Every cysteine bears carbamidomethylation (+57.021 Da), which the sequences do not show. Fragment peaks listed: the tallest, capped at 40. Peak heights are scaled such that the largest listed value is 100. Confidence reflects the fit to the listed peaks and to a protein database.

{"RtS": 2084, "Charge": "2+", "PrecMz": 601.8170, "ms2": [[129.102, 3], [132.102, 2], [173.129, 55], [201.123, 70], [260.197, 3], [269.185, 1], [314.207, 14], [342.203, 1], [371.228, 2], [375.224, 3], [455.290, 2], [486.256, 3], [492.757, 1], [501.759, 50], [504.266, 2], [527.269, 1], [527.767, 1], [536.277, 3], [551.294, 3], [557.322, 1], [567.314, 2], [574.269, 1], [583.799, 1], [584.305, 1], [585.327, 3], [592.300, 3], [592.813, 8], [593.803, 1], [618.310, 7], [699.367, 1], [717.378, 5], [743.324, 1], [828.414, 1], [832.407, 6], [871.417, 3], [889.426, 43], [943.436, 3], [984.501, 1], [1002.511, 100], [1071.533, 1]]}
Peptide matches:
1. TVLGDVNEDKL [very strong]
PTMs: none; Formula: C51H87N13O20; Monoisotopic mass: 1201.6190 Da; Share of listed intensity explained: 94%; Bonds covered: 10 of 10; Neutral mass: 1201.619 Da; Order not fixed by the main ion series: none
Matched peaks: 132.102 -> y1 | 260.197 -> y2 | 375.224 -> y3 | 504.266 -> y4 | 618.310 -> y5 | 717.378 -> y6 | 832.407 -> y7 | 889.426 -> y8 | 1002.511 -> y9 | 501.759 -> y9^2+ | 551.294 -> y10^2+ | 201.123 -> b2 | 314.207 -> b3 | 371.228 -> b4 | 486.256 -> b5 | 585.327 -> b6 | 699.367 -> b7 | 828.414 -> b8 | 943.436 -> b9 | 1071.533 -> b10 | 871.417 -> y8-18 | 984.501 -> y9-18 | 492.757 -> y9-18^2+ | 567.314 -> b6-18 | 527.269 -> b10-18^2+ | 173.129 -> a2 | 592.813 -> parent-18^2+

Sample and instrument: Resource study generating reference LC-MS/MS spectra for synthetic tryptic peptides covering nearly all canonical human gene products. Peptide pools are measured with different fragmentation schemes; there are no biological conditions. The sample: run type: standard. Fragmentation: HCD. Source: synthetic peptides.